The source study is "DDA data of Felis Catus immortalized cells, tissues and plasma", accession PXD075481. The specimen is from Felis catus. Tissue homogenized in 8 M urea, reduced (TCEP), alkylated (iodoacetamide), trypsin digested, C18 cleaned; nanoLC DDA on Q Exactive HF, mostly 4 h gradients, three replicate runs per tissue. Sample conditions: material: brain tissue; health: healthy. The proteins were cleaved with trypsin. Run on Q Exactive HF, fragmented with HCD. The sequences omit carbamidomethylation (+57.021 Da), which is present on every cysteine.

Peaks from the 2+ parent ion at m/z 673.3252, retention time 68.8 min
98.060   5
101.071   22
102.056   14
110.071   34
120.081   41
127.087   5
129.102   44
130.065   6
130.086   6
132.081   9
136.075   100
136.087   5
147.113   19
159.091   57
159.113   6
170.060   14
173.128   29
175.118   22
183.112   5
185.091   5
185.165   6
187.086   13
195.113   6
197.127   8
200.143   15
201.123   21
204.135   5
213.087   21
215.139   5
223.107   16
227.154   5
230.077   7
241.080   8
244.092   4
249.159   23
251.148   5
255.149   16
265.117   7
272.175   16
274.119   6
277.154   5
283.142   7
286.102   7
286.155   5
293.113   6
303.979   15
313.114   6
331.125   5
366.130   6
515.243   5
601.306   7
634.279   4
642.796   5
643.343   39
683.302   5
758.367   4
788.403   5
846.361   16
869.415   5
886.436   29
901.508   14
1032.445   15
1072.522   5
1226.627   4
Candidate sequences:
1. LTVWYYSEER	confident
PTMs: none | Formula: C63H88N14O19 | Error: +0.6 ppm | Intensity explained: 28% | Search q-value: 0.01 | From protein: Extended synaptotagmin 1 (ESYT1, A0ABI7ZPZ3) | Species: Felis catus | Precursor neutral mass: 1344.636 Da
Identified fragments: 102.056 is imm(E); 136.075 is imm(Y); 159.091 is imm(W); 175.118 is y1; 197.127 is b2-H2O; 215.139 is b2; 286.155 is y2-H2O; 683.302 is y5; 846.361 is y6; 1032.445 is y7